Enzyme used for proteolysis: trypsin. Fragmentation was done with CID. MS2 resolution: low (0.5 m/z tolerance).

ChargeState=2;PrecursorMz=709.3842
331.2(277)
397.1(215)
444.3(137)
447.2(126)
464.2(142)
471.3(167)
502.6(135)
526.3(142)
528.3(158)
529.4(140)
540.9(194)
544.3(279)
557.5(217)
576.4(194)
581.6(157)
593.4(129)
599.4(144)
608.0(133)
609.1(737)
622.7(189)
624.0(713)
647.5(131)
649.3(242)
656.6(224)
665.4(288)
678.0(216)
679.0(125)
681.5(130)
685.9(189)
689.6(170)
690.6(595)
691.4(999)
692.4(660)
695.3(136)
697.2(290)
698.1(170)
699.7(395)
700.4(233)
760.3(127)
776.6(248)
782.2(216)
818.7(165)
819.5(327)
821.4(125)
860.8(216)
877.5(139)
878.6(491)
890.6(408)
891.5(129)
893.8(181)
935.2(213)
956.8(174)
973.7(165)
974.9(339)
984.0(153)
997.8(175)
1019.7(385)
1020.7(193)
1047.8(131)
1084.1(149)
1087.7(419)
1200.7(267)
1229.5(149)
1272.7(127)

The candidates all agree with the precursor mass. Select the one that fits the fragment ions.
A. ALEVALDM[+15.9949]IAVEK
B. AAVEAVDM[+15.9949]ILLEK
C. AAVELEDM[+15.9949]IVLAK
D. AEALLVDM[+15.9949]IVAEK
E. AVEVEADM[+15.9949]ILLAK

AVEVEADM[+15.9949]ILLAK, listed as E. A count of matched b and y ions gives 1 for A, 5 for B, 5 for C, 2 for D and 12 for E.

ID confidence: very strong
Fragment ions: 331.2 y3, 444.3 y4, 528.3 b5, 557.5 y5, 599.4 b6, 700.4 p-H2O^2, 819.5 y7, 890.6 y8, 891.5 y8+i, 1019.7 y9, 1020.7 y9+i, 1087.7 b10, 1200.7 b11